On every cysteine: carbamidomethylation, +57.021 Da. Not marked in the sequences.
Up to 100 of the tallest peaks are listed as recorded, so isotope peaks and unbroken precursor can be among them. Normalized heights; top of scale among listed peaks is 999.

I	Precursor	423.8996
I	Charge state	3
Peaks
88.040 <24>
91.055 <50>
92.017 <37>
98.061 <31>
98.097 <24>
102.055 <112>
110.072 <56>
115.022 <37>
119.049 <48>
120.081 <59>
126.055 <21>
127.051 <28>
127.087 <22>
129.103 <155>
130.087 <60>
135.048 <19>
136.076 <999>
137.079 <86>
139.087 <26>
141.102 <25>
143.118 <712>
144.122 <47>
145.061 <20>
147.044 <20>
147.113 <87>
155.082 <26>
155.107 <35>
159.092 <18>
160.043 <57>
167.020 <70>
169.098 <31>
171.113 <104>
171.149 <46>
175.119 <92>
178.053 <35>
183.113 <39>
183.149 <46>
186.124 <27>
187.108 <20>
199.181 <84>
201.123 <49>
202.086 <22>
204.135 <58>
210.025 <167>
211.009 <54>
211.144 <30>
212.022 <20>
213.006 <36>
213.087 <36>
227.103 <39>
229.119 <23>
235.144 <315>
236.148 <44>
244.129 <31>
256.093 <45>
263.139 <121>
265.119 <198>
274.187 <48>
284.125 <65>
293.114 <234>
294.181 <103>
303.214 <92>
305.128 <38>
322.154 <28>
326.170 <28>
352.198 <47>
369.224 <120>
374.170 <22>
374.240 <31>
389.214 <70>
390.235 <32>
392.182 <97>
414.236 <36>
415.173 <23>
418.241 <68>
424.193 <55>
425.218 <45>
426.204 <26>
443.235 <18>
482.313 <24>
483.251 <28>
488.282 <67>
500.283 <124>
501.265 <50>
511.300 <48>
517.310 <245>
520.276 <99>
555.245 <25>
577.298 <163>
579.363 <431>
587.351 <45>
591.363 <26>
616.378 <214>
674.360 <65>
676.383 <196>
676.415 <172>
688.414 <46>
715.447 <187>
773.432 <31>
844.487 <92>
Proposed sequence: YVYEVVVDRK
ID confidence: firm
Modifications: none | Elemental formula: C59H92N14O17 | Theoretical neutral mass: 1268.6765 Da | Matched intensity: 38% | Bond coverage: 8 of 9 | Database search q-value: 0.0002 | Organism: Homo sapiens | Observed mass: 1268.677 Da | Cleavage: one end was not made by the enzyme
Explained peaks:
y1 +K	147.113
y2 +R	303.214
y3 +D	418.241
y4 +V	517.310
y5 +V	616.378
y6 +V	715.447
y7 +E	844.487
b2 +YV	263.139
b3 +Y	426.204
b4 +E	555.245
y1-H2O	129.103
y1-NH3	130.087
y4-NH3	500.283
y7-NH3++	414.236
a2	235.144
internal-VYE-H2O	374.170
internal-VYE	392.182
imm D	88.040
imm E	102.055
imm Y	136.076
imm Y iso1	137.079
a2 iso1	236.148

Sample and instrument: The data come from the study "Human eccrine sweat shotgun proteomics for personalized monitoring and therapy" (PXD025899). The analysed material came from Homo sapiens. Experimental condition: material: eccrine sweat; clinical group: healthy. Proteolysis was carried out with trypsin. The peptides were measured on Q Exactive Plus. Charge deconvolution was applied to those fragments whose charge was readable.